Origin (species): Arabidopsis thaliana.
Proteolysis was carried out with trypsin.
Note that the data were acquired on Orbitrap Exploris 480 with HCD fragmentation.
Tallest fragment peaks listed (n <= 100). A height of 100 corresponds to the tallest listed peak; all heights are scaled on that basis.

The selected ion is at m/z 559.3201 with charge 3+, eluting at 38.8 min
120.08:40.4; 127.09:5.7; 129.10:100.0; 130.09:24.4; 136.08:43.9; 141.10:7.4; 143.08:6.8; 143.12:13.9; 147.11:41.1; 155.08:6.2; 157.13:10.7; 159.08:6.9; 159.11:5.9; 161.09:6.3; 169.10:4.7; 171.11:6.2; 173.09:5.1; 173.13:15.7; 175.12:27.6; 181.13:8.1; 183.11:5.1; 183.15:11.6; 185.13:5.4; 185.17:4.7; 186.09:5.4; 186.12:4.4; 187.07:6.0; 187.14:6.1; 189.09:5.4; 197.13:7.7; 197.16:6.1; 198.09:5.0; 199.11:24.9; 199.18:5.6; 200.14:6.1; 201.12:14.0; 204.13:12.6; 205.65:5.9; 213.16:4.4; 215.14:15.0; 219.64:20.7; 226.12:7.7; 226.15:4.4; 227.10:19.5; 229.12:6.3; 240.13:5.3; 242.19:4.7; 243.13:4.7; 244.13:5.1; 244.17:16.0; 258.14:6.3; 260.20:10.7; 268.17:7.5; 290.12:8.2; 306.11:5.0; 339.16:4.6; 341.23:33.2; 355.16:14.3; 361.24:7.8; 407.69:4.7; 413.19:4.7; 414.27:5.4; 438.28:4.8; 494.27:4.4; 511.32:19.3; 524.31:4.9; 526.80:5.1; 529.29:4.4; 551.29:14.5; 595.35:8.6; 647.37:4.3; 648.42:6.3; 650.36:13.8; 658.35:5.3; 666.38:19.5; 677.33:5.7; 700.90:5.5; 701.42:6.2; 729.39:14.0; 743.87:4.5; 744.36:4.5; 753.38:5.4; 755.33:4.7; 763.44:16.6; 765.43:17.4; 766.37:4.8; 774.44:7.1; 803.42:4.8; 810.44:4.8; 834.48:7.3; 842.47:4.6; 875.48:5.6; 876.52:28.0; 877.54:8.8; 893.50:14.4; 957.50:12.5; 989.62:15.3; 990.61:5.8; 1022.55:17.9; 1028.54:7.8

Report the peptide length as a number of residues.
A total of 15 residues.

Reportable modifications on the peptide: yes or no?
No, none to report.

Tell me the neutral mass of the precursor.
The value is 1674.938 Da, the product of (m/z − 1.00728) and 3.

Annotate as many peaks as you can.
147.11 = y1+ +K, 658.35 = y5+, 729.39 = y6+ +A, 842.47 = y7+ +L, 957.50 = y8+ +D, 1028.54 = y9+ +A, 341.23 = b3+ +RAL, 438.28 = b4+ +P, 219.64 = b4++, 268.17 = b5++ +P, 648.42 = b6+ +L, 834.48 = b8+ +AD, 700.90 = b13++, 765.43 = b14++ +E, 129.10 = y1-H2O+, 130.09 = y1-NH3+, 258.14 = y2-H2O+

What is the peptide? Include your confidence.
RALPPLADLARPEEK
Confidence: confident

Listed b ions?
b3, b4, b5, b6, b8, b13 and b14.

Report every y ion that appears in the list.
y1, y5, y6, y7, y8 and y9.

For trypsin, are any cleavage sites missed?
Uncut after R1; total 1.